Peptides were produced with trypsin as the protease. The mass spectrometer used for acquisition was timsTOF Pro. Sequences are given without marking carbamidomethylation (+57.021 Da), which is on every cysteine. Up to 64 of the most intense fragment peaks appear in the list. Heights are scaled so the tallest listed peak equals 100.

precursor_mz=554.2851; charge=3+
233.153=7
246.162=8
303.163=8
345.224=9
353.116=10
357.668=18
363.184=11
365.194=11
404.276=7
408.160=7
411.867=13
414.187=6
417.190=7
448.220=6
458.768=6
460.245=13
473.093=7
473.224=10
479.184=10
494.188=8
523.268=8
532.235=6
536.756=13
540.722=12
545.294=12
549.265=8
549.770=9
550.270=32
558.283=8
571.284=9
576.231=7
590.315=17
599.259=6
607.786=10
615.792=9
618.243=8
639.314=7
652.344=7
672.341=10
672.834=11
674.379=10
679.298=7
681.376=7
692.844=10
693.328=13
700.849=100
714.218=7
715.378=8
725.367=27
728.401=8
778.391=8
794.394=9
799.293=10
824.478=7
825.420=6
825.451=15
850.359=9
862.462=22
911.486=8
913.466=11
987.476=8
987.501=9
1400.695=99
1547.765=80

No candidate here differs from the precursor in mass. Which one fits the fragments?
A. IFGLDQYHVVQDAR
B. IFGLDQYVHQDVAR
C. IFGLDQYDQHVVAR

Option: B; peptide: IFGLDQYVHQDVAR.

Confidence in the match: confident
Ions assigned: y3 = 345.22; y6^2 = 363.18; internal-VHQ = 365.19; y4 = 460.25; y9-17^2 = 549.77; y9^2 = 558.28; y5-17 = 571.28; y10^2 = 615.79; y11^2 = 672.34; y12^2 = 700.85; y6 = 725.37; y8 = 987.50; y12 = 1400.70; y13 = 1547.77